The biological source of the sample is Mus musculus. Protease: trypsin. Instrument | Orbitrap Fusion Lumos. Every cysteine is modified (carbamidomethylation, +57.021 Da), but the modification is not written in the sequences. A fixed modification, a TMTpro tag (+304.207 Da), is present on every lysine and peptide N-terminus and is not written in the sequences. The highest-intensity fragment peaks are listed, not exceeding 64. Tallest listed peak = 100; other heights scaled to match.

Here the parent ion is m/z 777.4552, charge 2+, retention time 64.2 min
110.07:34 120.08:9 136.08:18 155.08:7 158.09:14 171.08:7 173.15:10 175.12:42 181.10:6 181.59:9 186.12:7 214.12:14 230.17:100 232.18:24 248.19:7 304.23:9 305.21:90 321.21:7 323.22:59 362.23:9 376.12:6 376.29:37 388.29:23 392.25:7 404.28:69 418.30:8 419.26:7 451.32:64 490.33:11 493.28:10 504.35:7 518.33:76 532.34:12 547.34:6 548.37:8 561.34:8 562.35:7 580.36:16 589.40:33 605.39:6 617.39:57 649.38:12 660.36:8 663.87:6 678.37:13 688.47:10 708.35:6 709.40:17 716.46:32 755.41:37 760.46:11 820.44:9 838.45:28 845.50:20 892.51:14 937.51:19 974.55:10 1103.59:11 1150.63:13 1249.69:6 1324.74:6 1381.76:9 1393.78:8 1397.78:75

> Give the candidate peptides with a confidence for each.
VNVVEQ[+0.9840]EK
Conf.: almost certain, 99%

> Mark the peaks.
y1 at 451.32; y2 at 580.36; y3 at 709.40; y4 at 838.45; y5 at 937.51; y7 at 1150.63; b1 at 404.28; b2 at 518.33; b3 at 617.39; b4 at 716.46; b5 at 845.50; b6 at 974.55; b7 at 1103.59; y2-H2O at 562.35; y4-H2O at 820.44; a1 at 376.29; a2 at 490.33; a3 at 589.40; a4 at 688.47; intact tag at 305.21

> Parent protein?
Alpha-enolase (Eno1, P17182), residues 82 to 89; it is shared, with other genes numbering 1.

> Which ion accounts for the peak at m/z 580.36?
m/z 580.36: y2, the last 2 residues (EK), charge 1+.

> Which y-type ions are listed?
y1, y2, y3, y4, y5 and y7.